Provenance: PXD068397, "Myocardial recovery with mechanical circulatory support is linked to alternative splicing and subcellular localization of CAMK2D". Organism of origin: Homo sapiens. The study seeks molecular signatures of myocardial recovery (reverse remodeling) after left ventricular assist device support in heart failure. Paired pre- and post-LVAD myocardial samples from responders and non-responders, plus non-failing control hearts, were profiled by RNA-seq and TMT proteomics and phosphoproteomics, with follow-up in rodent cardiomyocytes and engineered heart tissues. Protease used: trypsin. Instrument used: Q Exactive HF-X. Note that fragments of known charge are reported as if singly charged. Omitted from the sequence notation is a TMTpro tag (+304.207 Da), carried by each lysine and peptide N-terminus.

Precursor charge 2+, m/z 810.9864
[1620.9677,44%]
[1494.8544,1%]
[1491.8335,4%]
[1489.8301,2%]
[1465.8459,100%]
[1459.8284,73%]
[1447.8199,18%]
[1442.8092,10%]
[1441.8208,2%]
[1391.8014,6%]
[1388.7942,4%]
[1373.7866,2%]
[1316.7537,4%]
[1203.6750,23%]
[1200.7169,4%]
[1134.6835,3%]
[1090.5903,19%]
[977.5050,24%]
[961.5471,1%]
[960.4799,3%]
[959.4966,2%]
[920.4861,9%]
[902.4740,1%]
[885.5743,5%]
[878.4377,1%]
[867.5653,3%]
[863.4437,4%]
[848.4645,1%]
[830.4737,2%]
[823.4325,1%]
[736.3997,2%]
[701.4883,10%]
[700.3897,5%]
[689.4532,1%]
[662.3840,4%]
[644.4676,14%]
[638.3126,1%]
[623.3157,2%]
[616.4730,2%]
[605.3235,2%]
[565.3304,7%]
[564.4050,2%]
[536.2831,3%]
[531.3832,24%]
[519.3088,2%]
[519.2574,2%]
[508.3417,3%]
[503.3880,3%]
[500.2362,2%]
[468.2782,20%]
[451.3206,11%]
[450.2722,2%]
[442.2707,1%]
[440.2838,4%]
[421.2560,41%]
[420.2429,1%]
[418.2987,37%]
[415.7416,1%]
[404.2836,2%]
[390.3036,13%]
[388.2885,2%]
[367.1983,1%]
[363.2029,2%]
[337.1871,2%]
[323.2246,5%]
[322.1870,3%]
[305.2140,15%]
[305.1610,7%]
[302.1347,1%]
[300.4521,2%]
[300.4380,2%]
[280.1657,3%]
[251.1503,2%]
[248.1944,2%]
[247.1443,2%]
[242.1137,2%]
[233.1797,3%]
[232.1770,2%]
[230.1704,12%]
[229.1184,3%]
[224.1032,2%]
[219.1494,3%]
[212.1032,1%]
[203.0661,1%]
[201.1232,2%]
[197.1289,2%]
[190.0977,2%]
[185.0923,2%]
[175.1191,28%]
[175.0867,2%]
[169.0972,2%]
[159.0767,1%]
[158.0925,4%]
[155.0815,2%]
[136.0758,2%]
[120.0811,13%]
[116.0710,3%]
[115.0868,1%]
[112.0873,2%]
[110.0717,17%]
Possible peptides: {"LLLGPSISDVFR": 0.99}
PTMs: only the fixed ones; Elemental formula: C69[13C]7H126N16[15N]2O20; Matched intensity: 48%; Termini: one end was not made by the enzyme; Order not shown by the fragments: none
Peaks accounted for: 112.0873 (imm R-NH3), 120.0811 (imm F), 158.0925 (y(1)-NH3), 175.1191 (y(1)), 224.1032 (int(GPS-H2O)), 242.1137 (int(GPS)), 302.1347 (int(SDV)), 305.1610 (y(2)-NH3), 305.2140 (cleaved tag), 322.1870 (y(2)), 390.3036 (a(1)), 418.2987 (b(1)), 421.2560 (y(3)), 500.2362 (int(PSISD)), 503.3880 (a(2)), 519.2574 (y(4)-NH3), 531.3832 (b(2)), 536.2831 (y(4)), 616.4730 (a(3)), 623.3157 (y(5)), 644.4676 (b(3)), 701.4883 (b(4)), 736.3997 (y(6)), 823.4325 (y(7)), 867.5653 (b(6)-H2O), 885.5743 (b(6)), 902.4740 (y(8)-H2O), 920.4861 (y(8)), 959.4966 (y(9)-H2O), 960.4799 (y(9)-NH3), 977.5050 (y(9)), 1090.5903 (y(10)), 1200.7169 (b(9)), 1203.6750 (y(11)), 1620.9677 (parent)